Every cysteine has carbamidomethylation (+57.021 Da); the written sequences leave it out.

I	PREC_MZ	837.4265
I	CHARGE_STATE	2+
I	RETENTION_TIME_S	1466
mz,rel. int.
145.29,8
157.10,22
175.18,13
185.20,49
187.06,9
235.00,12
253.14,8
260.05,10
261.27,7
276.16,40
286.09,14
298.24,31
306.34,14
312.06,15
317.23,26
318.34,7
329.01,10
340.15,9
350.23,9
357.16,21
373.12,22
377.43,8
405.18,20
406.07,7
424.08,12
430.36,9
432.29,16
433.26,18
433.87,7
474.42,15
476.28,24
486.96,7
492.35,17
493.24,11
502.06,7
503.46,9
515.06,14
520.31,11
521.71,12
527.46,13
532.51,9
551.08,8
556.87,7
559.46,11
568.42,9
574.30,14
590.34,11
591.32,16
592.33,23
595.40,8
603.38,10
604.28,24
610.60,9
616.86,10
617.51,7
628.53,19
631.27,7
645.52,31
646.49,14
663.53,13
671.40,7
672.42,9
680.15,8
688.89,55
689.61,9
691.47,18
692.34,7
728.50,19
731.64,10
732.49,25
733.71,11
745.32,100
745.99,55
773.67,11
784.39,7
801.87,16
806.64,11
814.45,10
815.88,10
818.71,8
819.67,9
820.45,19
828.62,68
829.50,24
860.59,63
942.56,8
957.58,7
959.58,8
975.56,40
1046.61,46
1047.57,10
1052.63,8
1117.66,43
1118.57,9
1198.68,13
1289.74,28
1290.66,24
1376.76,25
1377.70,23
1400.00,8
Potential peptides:
#1 ALLSGDAADKQQAETR (prob. 0.99)
Modifications: none
Formula: C68H116N22O27
Share of listed intensity explained: 52%
Cleavages seen: 14 of 15
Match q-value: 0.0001
From protein: PhnA-like protein (KEC54_14140, A0AAX3W9R5)
Taxon: Methylorubrum extorquens
Annotation: 745.32 y14 2+ | 828.62 parent-H2O 2+ | 860.59 y7 | 688.89 y13 2+ | 185.20 b2 | 1046.61 y9 | 1117.66 y10 | 975.56 y8 | 276.16 y2 | 298.24 b3 | 645.52 y12 2+ | 1289.74 y12 | 1376.76 y13 | 732.49 y6 | 604.28 y5 | 476.28 y4 | 1290.66 y12 iso1 | 1377.70 y13 iso1 | 157.10 y1-H2O or a2 | 405.18 y3 | 628.53 b7 | 175.18 y1 | 1198.68 b12 | 559.46 y10 2+ | 616.86 y11 2+ | 814.45 b9 | 1047.57 y9 iso1 | 1118.57 y10 iso1 | 1052.63 b11-H2O | 942.56 b10 | 957.58 y8-H2O | 671.40 a8 | 406.07 y3 iso1

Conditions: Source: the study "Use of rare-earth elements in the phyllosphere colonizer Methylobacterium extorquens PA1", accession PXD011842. Species of origin: Methylorubrum extorquens PA1. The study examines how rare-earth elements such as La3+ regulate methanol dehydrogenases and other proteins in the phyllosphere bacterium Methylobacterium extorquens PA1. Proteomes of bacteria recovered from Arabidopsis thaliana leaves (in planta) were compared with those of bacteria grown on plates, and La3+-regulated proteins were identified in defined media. Recorded for this sample: strain: PA1; material: bacterial cells; setting: in planta (Arabidopsis thaliana phyllosphere). Proteins were cut into peptides with trypsin. Which instrument and fragmentation? Orbitrap Fusion and HCD. The fragment scans are low resolution (about ±0.5 m/z).